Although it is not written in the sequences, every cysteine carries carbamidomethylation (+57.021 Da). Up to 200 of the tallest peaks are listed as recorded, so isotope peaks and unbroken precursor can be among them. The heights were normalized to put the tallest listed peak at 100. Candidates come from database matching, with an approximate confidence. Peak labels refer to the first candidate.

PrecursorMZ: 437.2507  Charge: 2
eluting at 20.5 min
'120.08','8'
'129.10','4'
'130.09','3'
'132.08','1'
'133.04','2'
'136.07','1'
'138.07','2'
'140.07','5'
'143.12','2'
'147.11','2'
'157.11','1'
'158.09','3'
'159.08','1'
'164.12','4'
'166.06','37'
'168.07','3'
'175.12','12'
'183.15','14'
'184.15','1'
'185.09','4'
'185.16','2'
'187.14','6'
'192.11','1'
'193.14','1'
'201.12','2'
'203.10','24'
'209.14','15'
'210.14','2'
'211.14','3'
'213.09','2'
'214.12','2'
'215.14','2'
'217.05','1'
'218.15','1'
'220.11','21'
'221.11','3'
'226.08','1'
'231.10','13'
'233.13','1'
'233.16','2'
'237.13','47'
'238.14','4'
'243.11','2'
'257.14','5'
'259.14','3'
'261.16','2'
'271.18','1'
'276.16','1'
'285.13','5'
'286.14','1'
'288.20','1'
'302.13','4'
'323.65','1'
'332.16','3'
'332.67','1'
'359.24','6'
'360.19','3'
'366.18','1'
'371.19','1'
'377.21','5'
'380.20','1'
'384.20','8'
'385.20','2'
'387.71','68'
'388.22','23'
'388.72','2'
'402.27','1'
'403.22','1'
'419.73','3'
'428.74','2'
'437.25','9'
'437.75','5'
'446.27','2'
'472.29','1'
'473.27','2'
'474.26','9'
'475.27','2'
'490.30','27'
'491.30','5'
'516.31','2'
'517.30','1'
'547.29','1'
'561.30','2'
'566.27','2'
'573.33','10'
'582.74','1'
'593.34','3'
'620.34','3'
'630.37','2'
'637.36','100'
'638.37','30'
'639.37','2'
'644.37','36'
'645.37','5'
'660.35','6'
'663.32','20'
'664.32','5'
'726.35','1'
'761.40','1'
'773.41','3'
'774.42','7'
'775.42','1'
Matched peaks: 175.12 y1 +R | 276.16 y2 +T | 377.21 y3 +T | 490.30 y4 +L | 637.36 y5 +F | 774.42 y6 +H | 387.71 y6(2+) | 237.13 b2 +VH | 384.20 b3 +F | 157.11 y1-H2O | 158.09 y1-NH3 | 259.14 y2-NH3 | 360.19 y3-NH3 | 472.29 y4-H2O | 473.27 y4-NH3 | 620.34 y5-NH3 | 209.14 a2 | 428.74 precursor-NH3(2+) | 437.25 precursor(2+) | 185.09 internal TT-H2O | 187.14 internal LT-CO | 203.10 internal TT | 215.14 internal LT | 233.16 internal FL-CO | 257.14 internal HF-CO | 261.16 internal FL | 285.13 internal HF | 120.08 immonium F | 210.14 a2 M+1 | 238.14 b2 M+1 | 286.14 internal HF M+1 | 385.20 b3 M+1 | 388.22 y6(2+) M+1 | 388.72 y6(2+) M+2 | 437.75 precursor(2+) M+1 | 491.30 y4 M+1 | 638.37 y5 M+1 | 639.37 y5 M+2 | 775.42 y6 M+1
Call: VHFLTTR
Match confidence: very high
Mods: none
Error: +0.0 ppm
Matched intensity: 62%
Cleavages seen: 6 of 6
Protein match: Thioredoxin domain-containing protein 9 (txdc-9, Q11183)
Protein's organism: Caenorhabditis elegans
Precursor neutral mass: 872.487 Da

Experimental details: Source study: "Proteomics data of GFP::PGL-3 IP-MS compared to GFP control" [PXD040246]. Taxonomy: Caenorhabditis elegans. Recorded for this sample: material: embryos; treatment: heat stress (26 °C); extract: GFP-Trap immunoprecipitation. The enzyme used for digestion was trypsin. The mass spectrometer used was Orbitrap Exploris 480, with HCD as the fragmentation method.